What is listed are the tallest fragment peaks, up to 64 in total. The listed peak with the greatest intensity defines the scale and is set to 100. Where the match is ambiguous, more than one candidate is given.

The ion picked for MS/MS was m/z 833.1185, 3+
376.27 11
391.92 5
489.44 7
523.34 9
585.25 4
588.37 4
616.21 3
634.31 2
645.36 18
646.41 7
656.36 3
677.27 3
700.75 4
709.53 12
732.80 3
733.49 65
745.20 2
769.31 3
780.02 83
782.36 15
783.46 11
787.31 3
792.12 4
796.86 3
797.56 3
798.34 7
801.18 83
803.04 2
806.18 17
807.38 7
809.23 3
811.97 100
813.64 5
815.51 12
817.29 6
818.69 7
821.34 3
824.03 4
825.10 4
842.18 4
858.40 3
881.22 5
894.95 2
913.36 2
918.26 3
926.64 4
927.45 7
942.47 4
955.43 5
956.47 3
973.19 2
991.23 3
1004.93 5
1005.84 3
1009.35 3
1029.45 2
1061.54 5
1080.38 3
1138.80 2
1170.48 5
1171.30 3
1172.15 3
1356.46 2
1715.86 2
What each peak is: y1 +K(+229.16) 376.27, y2 +L 489.44, y3 +V 588.37, y4 +G 645.36, y5 +H 782.36, b3 +(+229.16)-VQQ 585.25, b4 +A 656.36, b9++ 616.21, b10++ +W 709.53, b13 +AQV 1715.86, b13++ 858.40, b15++ +HG 955.43, b16++ +V 1004.93, b17++ +L 1061.54, y4 M+1 646.41
Sequence: (+229.16)-VQQAGEM(+15.99)QNWAQVHGVLK(+229.16)
Estimated confidence: probable
Chemical formula: C104[13C]8H179N29[15N]2O31S; Calculated monoisotopic mass: 2496.3313 Da; Bonds covered: 9 of 17; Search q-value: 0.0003; Source protein: Rhotekin (RTKN, Q9BST9); Protein positions: 318-335; Organism: Homo sapiens

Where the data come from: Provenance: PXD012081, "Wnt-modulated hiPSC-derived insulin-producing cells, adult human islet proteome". Species of origin: Homo sapiens. Recorded for this sample: run type: fraction series; material: hiPSC-derived pancreatic endocrine cells and adult pancreatic islets (mixed in TMT pool); extract: basic pH reversed-phase peptide fraction. Digested with trypsin. Setup: Orbitrap Fusion, CID. Expect fragment mass errors of up to 0.5 m/z.